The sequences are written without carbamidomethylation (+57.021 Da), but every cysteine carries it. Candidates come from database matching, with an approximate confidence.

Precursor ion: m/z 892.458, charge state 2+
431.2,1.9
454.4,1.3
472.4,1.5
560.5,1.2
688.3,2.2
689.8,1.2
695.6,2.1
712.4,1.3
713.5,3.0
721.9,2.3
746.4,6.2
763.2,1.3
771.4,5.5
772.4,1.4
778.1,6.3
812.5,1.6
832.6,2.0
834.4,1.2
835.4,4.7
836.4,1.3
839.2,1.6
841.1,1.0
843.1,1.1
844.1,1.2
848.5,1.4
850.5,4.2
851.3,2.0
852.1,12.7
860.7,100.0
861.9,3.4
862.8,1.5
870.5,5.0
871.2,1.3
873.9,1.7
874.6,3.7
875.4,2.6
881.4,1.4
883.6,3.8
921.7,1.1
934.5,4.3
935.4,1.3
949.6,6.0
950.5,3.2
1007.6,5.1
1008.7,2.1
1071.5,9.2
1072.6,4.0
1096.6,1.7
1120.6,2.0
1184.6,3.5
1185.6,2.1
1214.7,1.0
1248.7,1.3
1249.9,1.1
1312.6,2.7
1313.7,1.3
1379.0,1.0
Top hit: TKLEQLHVM[+15.9949]QEQQR (prob. 99%)
Modifications: oxidation on M9
Formula: C74H126N24O25S
Calculated monoisotopic mass: 1782.9047 Da
Share of listed intensity explained: 26%
Bonds covered: 7 of 13
Protein match: SCY1-like protein 2 (Scyl2, Q8CFE4)
Protein positions: 608-621
Matched peaks: 688.3 y5+, 713.5 b6+, 778.1 y12++, 832.6 b7-H2O+, 835.4 y6+, 836.4 y6+ iso1, 850.5 b7+, 883.6 precursor-H2O++, 934.5 y7+, 935.4 y7+ iso1, 949.6 b8+, 950.5 b8+ iso1, 1071.5 y8+, 1072.6 y8+ iso1, 1184.6 y9+, 1185.6 y9+ iso1, 1312.6 y10+, 1313.7 y10+ iso1

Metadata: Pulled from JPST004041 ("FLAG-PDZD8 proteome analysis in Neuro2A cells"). The sample analysed here came from Mus musculus. The study identifies proteins that associate with PDZD8 in mouse Neuro2A cells. FLAG-PDZD8 complexes were purified from cells stably expressing FLAG-PDZD8 or an empty control vector and analysed by shotgun proteomics; peptides found in the control were subtracted from those in the FLAG-PDZD8 pull-down. The sample: strain: Neuro2A; material: cells; extract: anti-FLAG immunoprecipitate, SDS-PAGE. Proteins were cut into peptides with trypsin. Recorded on LTQ Orbitrap. Low-resolution MS/MS; allow 0.5 m/z on fragment masses.